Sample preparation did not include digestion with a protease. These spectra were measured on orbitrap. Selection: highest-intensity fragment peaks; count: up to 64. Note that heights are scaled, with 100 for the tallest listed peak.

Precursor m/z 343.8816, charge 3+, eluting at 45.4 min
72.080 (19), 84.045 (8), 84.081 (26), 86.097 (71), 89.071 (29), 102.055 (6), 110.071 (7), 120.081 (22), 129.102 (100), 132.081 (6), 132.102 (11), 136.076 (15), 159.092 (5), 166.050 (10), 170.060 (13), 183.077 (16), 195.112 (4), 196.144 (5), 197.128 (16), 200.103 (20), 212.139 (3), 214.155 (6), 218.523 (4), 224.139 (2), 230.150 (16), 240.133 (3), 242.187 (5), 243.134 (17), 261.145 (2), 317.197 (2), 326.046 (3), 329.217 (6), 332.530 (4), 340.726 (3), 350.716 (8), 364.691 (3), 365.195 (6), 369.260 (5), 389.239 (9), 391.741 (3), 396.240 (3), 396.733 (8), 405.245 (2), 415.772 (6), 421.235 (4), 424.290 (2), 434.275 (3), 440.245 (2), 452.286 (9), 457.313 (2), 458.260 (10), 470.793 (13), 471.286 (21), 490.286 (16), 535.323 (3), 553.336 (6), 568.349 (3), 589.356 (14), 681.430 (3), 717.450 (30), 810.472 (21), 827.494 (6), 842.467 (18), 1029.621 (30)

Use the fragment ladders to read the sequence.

For the precursor at m/z 343.8816 in charge state 3+, the neutral mass is 1028.623 Da.

y ladder (C-terminus first), start = water + proton (19.018):
y1 132.102: +113.084 = L/I
y2 261.145: +129.043 = E
y3 389.239: +128.094 = K
y4 490.286: +101.047 = T
y5 589.356: +99.070 = V
y6 717.450: +128.094 = K
Going from the last y ion to the whole peptide (MH+): 312.18 = a gap (residues unknown)

The steps fix <gap 312.18>KVTKEL, where a mass stands for residues that they leave open. L is written for L/I.

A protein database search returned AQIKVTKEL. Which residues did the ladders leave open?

Gap 312.18 -> AQI (312.180)
Total: 1028.623 Da calculated, 1028.623 Da from the precursor.

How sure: almost certain, 99%
Fragment annotation:
immonium V: 72.08
immonium E-H2O: 84.05
immonium K-NH3: 84.08
immonium L/I: 86.10
immonium E: 102.06
y1: 132.10
b2-NH3: 183.08
b2: 200.10
b4-H2O++: 212.14
y2-H2O: 243.13
y2: 261.15
int. KVT: 329.22
y6-NH3++: 350.72
y3: 389.24
y7++: 415.77
int. KVTK: 457.31
int. VTKE: 458.26
y8-H2O++: 470.79
y8-NH3++: 471.29
y4: 490.29
y5: 589.36
y6: 717.45